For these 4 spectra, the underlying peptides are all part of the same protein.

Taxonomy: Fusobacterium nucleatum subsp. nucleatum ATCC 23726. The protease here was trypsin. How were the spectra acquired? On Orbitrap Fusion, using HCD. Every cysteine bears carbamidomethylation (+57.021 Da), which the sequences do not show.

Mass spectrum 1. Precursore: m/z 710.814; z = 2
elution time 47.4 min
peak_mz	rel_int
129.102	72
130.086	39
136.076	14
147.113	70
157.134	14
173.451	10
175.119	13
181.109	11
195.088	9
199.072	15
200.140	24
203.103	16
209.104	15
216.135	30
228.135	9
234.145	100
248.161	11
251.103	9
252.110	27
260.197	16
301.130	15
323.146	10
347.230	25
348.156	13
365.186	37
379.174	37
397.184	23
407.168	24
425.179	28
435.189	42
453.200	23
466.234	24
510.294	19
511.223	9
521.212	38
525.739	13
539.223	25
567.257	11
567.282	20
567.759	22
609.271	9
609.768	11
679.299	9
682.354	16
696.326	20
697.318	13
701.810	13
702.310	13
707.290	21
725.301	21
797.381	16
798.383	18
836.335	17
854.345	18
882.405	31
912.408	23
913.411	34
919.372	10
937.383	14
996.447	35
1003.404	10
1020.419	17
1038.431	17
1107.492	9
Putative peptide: ESAHNWETTMSK, firm, 99%
Peaks accounted for:
147.113  y1
234.145  y2
365.186  y3
466.234  y4
567.282  y5
696.326  y6
882.405  y7
996.447  y8
567.257  y9++
425.179  b4
539.223  b5
725.301  b6
854.345  b7
129.102  y1-H2O
130.086  y1-NH3
216.135  y2-H2O
348.156  y3-NH3
679.299  y6-NH3
199.072  b2-H2O
407.168  b4-H2O
521.212  b5-H2O
707.290  b6-H2O
836.335  b7-H2O
937.383  b8-H2O
1038.431  b9-H2O
397.184  a4
511.223  a5
701.810  precursor-H2O++
181.109  internal AH-CO
203.103  internal TT
209.104  internal AH
252.110  internal HN
301.130  internal NW
323.146  internal AHN
702.310  precursor-H2O++ M+1

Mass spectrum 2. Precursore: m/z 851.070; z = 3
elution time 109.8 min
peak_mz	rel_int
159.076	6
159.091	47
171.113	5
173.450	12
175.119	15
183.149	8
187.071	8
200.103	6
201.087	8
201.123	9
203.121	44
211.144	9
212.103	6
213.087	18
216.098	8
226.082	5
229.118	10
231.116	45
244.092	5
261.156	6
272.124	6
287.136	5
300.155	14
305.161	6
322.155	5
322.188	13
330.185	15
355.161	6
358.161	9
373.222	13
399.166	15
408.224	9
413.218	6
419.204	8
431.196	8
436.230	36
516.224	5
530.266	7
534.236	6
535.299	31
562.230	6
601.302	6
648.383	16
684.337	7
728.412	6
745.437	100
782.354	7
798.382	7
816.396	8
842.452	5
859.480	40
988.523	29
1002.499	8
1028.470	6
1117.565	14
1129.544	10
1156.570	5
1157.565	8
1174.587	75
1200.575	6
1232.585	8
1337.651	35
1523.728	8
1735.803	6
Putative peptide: VMVAEATNPDWYGEENPLVNFR, firm, 99%
Peaks accounted for:
175.119  y1
322.188  y2
436.230  y3
535.299  y4
648.383  y5
745.437  y6
373.222  y6++
859.480  y7
988.523  y8
1117.565  y9
1174.587  y10
1337.651  y11
1523.728  y12
1735.803  y14
231.116  b2
330.185  b3
530.266  b5
601.302  b6
816.396  b8
1028.470  b10
305.161  y2-NH3
419.204  y3-NH3
728.412  y6-NH3
842.452  y7-NH3
1156.570  y10-H2O
1157.565  y10-NH3
684.337  b7-H2O
798.382  b8-H2O
203.121  a2
159.076  internal GE-CO
171.113  internal VA
183.149  internal PL-CO
187.071  internal GE
201.087  internal AE
211.144  internal PL
212.103  internal NP
213.087  internal PD
216.098  internal TN
226.082  internal EN-H2O
244.092  internal EN
272.124  internal AEA
287.136  internal ATN
300.155  internal VAE
399.166  internal PDW
431.196  internal MVAE
562.230  internal PDWY
159.091  immonium W

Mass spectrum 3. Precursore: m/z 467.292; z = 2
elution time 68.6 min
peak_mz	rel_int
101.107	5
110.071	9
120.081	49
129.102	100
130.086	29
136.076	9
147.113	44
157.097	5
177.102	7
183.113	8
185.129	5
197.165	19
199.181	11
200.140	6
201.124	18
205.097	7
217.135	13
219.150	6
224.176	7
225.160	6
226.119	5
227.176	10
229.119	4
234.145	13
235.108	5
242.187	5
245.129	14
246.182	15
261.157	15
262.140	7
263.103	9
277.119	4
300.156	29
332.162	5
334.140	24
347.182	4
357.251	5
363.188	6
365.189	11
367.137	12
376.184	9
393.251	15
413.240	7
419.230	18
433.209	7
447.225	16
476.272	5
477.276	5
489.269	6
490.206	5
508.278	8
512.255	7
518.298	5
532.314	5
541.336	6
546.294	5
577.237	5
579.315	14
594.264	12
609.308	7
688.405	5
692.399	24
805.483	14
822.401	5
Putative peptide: KLLADFVK, firm, 99%
Peaks accounted for:
147.113  y1
246.182  y2
393.251  y3
508.278  y4
579.315  y5
692.399  y6
805.483  y7
242.187  b2
541.336  b5
688.405  b6
129.102  y1-H2O
130.086  y1-NH3
224.176  b2-H2O
225.160  b2-NH3
101.107  a1
300.156  internal LAD
334.140  internal ADF
413.240  internal LLAD
433.209  internal ADFV
447.225  internal LADF
120.081  immonium F

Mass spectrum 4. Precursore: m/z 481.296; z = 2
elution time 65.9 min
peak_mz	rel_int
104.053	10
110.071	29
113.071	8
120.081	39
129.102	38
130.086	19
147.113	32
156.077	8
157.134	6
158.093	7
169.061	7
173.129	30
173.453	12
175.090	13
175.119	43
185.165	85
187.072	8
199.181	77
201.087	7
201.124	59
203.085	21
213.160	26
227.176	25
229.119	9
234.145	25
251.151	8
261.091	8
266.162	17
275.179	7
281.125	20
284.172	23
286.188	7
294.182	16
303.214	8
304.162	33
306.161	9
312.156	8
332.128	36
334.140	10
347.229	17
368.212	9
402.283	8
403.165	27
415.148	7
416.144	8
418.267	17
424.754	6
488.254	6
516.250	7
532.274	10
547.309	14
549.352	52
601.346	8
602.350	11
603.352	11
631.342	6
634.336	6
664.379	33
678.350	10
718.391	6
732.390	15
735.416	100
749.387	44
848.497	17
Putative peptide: LLADFVKR, firm, 99%
Peaks accounted for:
175.119  y1
303.214  y2
402.283  y3
549.352  y4
275.179  y4++
664.379  y5
735.416  y6
368.212  y6++
848.497  y7
424.754  y7++
227.176  b2
158.093  y1-NH3
286.188  y2-NH3
718.391  y6-NH3
199.181  a2
334.140  internal ADF
120.081  immonium F
Probable co-eluting peptide: IVAMEALSK, charge 2, m/z 481.27; its peaks: y1 147.113, b2 213.160, y2 234.145, y3 347.229, y4 418.267, y5 547.309, y6 678.350, y7 749.387

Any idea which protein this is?
Lipoprotein (HMPREF0397_1998, D5RFL3).

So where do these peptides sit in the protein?
ESAHNWETTMSK (36-47), VMVAEATNPDWYGEENPLVNFR (48-69), KLLADFVK (181-188), LLADFVKR (182-189).

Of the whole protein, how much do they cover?
Out of 248 residues, 43; that is 17%.